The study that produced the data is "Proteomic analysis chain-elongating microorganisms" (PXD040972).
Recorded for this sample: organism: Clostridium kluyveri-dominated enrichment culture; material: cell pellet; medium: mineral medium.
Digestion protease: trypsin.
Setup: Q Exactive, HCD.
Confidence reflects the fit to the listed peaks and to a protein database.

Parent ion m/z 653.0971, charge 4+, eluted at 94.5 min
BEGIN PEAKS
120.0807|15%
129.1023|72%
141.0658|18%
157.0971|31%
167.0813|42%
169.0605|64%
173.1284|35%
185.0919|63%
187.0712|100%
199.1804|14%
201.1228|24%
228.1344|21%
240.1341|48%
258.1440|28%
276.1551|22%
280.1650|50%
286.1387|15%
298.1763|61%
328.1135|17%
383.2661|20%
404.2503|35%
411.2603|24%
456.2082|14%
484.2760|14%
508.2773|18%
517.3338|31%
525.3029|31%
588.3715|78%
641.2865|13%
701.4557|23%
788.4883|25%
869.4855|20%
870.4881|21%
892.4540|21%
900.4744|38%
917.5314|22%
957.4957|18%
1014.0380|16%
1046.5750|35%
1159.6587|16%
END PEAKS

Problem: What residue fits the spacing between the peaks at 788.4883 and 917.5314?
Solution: The interval measures 129.0431 and matches glutamate (E), residue mass 129.0426.

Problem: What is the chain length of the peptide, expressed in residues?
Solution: It contains 24 residues.

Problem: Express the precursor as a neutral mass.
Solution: It comes to 2608.359 Da, via (m/z − 1.00728) × 4.

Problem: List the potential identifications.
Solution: EGVPSIINPDDKNALEESIALKEK (confidence 99%)

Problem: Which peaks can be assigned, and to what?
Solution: 276.1551 y2 | 404.2503 y3 | 517.3338 y4 | 588.3715 y5 | 701.4557 y6 | 788.4883 y7 | 917.5314 y8 | 1046.5750 y9 | 1159.6587 y10 | 900.4744 y16++ | 957.4957 y17++ | 1014.0380 y18++ | 187.0712 b2 | 286.1387 b3 | 129.1023 y1-H2O | 169.0605 b2-H2O | 258.1440 a3 | 157.0971 GV internal | 167.0813 PS-H2O internal | 173.1284 SI-CO internal | 185.0919 PS internal | 201.1228 SI internal | 228.1344 IN internal | 280.1650 PSI-H2O internal | 298.1763 PSI internal | 328.1135 PDD internal | 411.2603 PSII internal | 456.2082 PDDK internal | 525.3029 PSIIN internal | 641.2865 PDDKNA internal

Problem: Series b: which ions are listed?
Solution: b2 and b3.

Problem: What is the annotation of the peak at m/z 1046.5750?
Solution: Assignment for m/z 1046.5750: y9, i.e. the last 9 residues (EESIALKEK), charge 1+.

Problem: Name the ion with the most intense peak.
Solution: m/z 187.0712 is identified as b2, representing the first 2 residues (EG), charge 1+.

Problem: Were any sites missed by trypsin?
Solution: The sequence shows 2: after K12 and K22.